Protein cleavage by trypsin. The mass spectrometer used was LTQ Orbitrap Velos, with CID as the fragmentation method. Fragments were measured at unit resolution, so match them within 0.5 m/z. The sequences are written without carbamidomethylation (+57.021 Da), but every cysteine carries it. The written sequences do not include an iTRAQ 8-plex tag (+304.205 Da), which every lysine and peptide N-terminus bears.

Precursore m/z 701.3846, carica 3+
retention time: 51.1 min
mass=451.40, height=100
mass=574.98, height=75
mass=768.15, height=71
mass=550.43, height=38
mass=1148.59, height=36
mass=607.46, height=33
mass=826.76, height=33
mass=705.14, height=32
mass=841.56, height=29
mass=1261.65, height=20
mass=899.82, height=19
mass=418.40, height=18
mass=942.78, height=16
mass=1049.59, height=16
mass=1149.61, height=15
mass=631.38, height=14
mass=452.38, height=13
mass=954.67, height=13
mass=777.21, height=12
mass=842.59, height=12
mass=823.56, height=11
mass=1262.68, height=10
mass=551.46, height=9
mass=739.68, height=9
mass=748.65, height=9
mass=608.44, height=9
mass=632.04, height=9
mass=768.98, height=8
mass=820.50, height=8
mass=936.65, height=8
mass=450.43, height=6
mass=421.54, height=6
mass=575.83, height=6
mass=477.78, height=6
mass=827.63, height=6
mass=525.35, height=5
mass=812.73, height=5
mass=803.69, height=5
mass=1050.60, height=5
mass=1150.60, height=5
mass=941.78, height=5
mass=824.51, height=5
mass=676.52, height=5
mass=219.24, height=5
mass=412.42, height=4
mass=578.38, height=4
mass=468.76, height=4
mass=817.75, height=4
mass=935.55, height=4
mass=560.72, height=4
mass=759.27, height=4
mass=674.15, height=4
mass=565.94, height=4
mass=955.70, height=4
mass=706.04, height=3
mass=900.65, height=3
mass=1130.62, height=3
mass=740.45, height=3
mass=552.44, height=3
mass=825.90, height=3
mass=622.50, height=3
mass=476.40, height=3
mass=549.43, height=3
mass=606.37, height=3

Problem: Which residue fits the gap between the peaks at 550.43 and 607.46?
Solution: The gap comes to 57.03. The residue that fits is glycine (G), residue mass 57.02.

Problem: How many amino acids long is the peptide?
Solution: The peptide is 13 residues long.

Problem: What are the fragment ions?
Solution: 418.40 = b1; 451.40 = y1; 452.38 = y1+i; 477.78 = y6^2; 525.35 = b6^2; 550.43 = y2; 551.46 = y2+i; 565.94 = b7-H2O^2; 574.98 = b7^2; 578.38 = b2; 607.46 = y3; 608.44 = y3+i; 622.50 = b8-H2O^2; 631.38 = b8^2; 676.52 = y4-H2O; 705.14 = b9^2; 739.68 = b10-H2O^2; 748.65 = b10^2; 768.15 = b11-H2O^2; 777.21 = b11^2; 820.50 = b4; 823.56 = y5-H2O; 826.76 = b12^2; 841.56 = y5; 842.59 = y5+i; 935.55 = b5; 936.65 = y6-H2O; 954.67 = y6; 955.70 = y6+i; 1049.59 = b6; 1050.60 = b6+i; 1130.62 = b7-H2O; 1148.59 = b7; 1149.61 = b7+i; 1261.65 = b8; 1262.68 = b8+i

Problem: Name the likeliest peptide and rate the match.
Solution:
  ICLEDNVLM[Oxidation]SGVK [confident]

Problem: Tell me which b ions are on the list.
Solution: b1, b2, b4, b5, b6, b7, b8, b9, b10, b11 and b12.

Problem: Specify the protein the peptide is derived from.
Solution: Protein FAM3C (Fam3c, Q810F4, Rattus norvegicus), residues 85 to 97.